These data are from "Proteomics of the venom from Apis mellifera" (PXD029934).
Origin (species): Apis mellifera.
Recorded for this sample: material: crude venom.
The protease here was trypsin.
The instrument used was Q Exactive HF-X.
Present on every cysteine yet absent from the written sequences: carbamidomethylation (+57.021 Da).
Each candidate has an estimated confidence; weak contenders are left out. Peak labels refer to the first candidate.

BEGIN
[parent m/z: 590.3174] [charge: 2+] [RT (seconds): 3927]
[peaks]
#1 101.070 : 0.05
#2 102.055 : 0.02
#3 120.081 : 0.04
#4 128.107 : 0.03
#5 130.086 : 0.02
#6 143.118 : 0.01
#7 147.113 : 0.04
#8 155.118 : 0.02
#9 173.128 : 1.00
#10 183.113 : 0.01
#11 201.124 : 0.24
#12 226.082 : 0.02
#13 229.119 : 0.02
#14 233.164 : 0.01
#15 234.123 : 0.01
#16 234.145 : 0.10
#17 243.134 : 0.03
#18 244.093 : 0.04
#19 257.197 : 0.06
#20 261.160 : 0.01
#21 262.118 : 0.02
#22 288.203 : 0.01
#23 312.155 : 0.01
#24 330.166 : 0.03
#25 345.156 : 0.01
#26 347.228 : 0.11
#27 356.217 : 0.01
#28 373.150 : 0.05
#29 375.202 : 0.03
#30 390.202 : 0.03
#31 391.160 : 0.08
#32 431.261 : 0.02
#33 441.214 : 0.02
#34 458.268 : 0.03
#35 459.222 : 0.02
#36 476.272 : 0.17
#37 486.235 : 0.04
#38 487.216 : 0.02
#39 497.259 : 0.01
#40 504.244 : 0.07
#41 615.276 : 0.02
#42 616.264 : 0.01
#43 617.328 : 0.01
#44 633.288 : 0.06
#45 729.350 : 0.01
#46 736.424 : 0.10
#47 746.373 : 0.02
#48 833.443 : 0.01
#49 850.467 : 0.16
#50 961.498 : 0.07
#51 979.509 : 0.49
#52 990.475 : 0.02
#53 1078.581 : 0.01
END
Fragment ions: {"y1": 147.11, "y2": 234.15, "y3": 347.23, "y4": 476.27, "y6": 736.42, "y7": 850.47, "y8": 979.51, "y9": 1078.58, "b2": 201.12, "b3": 330.17, "y1-NH3": 130.09, "y7-NH3": 833.44, "y8-H2O": 961.50, "b2-H2O": 183.11, "b3-H2O": 312.16, "a2": 173.13, "int EN-H2O": 226.08, "int VE": 229.12, "int FI-CO": 233.16, "int NF-CO": 234.12, "int IE": 243.13, "int EN": 244.09, "int FI": 261.16, "int NF": 262.12, "int IEL": 356.22, "int ENF-H2O": 373.15, "int NFI": 375.20, "int FIE": 390.20, "int ENF": 391.16, "int ENFI": 504.24, "E immonium": 102.06, "F immonium": 120.08}
Call: TVENFIELSK
Assignment confidence: 99%
Monoisotopic mass: 1178.6183 Da
Intensity explained: 86%
Cleavages seen: 8 of 9
Protein match: Peptidyl-prolyl cis-trans isomerase (Ppib, A0A7M6UEA8)
Taxon: Apis mellifera
Precursor neutral mass: 1178.620 Da
Residues whose order the peaks leave open: F5-I6